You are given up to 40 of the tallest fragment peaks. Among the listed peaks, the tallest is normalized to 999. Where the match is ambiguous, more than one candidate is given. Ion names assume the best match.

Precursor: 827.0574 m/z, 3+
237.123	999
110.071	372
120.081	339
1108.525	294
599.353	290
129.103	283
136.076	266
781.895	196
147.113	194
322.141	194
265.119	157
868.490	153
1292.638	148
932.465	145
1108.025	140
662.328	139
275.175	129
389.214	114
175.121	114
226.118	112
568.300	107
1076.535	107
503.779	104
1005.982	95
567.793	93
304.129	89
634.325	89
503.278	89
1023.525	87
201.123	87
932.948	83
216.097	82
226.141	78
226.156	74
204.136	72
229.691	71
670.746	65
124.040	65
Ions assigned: 147.113 = y(1) +K | 204.136 = y(2) +G | 275.175 = y(3) +A | 389.214 = y(4) +N | 599.353 = y(6) +PL | 781.895 = y(14)++ | 932.465 = y(17)++ +SVD | 1005.982 = y(18)++ +F | 1108.025 = y(20)++ +GM(+15.99) | 265.119 = b(2) +TY | 322.141 = b(3) +G | 129.103 = y(1)-H2O | 304.129 = b(3)-H2O | 237.123 = a(2) | 201.123 = int VT | 120.081 = imm. F | 136.076 = imm. Y | 1108.525 = y(20)++ 13C
Sequence: TYGM(+15.99)FSVDFRDEVTSEPLNAGK - 90%
Mods: oxidation on M4
Molecular formula: C108H163N27O38S
Calculated mass: 2478.1373 Da
Precursor error: +5.3 ppm
Matched intensity: 65%
Cleavages seen: 10 of 21
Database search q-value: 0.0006
Protein: Cartilage intermediate layer protein 1 (CILP, O75339)
Protein positions: 656-677
Taxon: Homo sapiens
Observed mass: 2478.150 Da

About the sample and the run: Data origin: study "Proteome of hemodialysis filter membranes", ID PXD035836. Source organism: Homo sapiens. Conditions of this sample: material: hemodialysis membrane eluate; clinical group: end stage renal disease; treatment: hemodialysis; extract: chaotropic buffer elution; time: day 5; method: Orbitrap Exploris 480 with FAIMS. Enzyme: trypsin. These are HCD spectra.